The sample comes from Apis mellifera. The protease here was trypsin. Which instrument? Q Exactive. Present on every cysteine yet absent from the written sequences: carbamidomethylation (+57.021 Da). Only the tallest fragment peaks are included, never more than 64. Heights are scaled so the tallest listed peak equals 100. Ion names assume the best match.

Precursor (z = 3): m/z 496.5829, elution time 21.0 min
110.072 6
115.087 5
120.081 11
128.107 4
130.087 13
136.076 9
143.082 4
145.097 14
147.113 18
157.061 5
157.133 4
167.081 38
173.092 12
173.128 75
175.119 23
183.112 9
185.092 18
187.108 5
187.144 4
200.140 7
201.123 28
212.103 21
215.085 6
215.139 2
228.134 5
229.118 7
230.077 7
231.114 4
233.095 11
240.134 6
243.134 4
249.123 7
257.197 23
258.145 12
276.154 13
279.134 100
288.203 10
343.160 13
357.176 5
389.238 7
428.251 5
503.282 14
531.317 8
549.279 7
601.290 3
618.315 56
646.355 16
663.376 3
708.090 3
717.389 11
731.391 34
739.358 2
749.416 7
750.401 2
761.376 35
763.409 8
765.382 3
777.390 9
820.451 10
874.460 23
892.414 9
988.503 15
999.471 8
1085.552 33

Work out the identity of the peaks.
a2 at 173.128 | y1 at 175.119 | b2-H2O at 183.112 | b2 at 201.123 | internal NID at 343.160 | y4 at 531.317 | y5 at 646.355 | y6 at 761.376 | y7 at 874.460 | y8 at 988.503 | y9 at 1085.552

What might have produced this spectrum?
SLSDPNIDDEVKR, probability 0.99

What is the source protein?
Immunoglobulin-binding protein 1 (102656107, A0A7M7GVV7), residues 185 to 197.

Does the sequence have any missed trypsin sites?
The enzyme failed to cut after K12, giving a count of 1.